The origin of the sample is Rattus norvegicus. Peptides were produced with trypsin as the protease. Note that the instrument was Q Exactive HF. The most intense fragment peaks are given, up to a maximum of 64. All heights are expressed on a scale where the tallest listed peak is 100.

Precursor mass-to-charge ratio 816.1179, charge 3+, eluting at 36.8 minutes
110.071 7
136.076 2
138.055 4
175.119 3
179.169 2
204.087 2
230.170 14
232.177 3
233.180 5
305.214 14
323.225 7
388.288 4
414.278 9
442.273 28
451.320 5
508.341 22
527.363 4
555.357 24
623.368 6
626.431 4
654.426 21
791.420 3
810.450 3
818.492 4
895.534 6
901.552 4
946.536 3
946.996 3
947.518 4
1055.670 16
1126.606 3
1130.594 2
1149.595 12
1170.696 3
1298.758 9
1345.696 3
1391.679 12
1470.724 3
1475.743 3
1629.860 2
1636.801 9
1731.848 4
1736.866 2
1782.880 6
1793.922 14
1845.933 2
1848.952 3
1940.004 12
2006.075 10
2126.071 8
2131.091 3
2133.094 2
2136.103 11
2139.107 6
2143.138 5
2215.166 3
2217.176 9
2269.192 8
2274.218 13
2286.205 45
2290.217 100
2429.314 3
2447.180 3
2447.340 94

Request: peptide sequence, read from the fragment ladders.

Since the precursor at m/z 816.1179 has charge 3+, its neutral mass is 2445.332 Da.

y fragments, read from the C-terminus, starting with one water and one proton (19.018):
y1 451.320: +432.302 = K(+304.21)
y2 508.341: +57.021 = G
y3 623.368: +115.027 = D
y4 1055.670: +432.302 = K(+304.21)
y5 1170.696: +115.026 = D
y6 1298.758: +128.062 = Q
y ion 1629.860: +331.102 = an open gap
Step from the last y ion to MH+: 816.48 = an open gap

Take a proton (1.007) as the start and read the b series from the N-terminus:
b1 442.273: +441.266 = H with the terminal +304.21
b2 555.357: +113.084 = L/I
b3 654.426: +99.069 = V
b5 946.536: +292.110 = tentatively E + Y, order unknown
b ion 1391.679: +445.143 = an open gap

Across the two ladders, b 654.426 to the complement of y 1629.860: 163.06 = Y
Across the two ladders, b 946.536 to the complement of y 1629.860: 129.05 = E
Across the two ladders, b 946.536 to the complement of y 1298.758: 202.05 = tentatively D + S, order unknown

From these steps alone: (tmtpro)-HLVYE[202.05 Da]QDK(tmtpro)DGK(tmtpro). Each L may be isoleucine.

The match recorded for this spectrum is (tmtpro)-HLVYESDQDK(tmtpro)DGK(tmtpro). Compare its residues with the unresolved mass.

202.05 = SD (calculated 202.059)
Calculated mass 2445.332 Da; observed 2445.332 Da.

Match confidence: high, 99%
Peak labels: 442.273 is b1, 555.357 is b2, 508.341 is y2, 654.426 is b3, 1055.670 is y4, 305.214 is tag ion, 1391.679 is b9, 414.278 is a1, 1298.758 is y6, 110.071 is imm. H, 623.368 is y3, 451.320 is y1, 527.363 is a2, 626.431 is a3, 1170.696 is y5, 946.536 is b5, 791.420 is internal DQDK(tmtpro), 810.450 is prec-NH3+++, 1629.860 is y9, 136.076 is imm. Y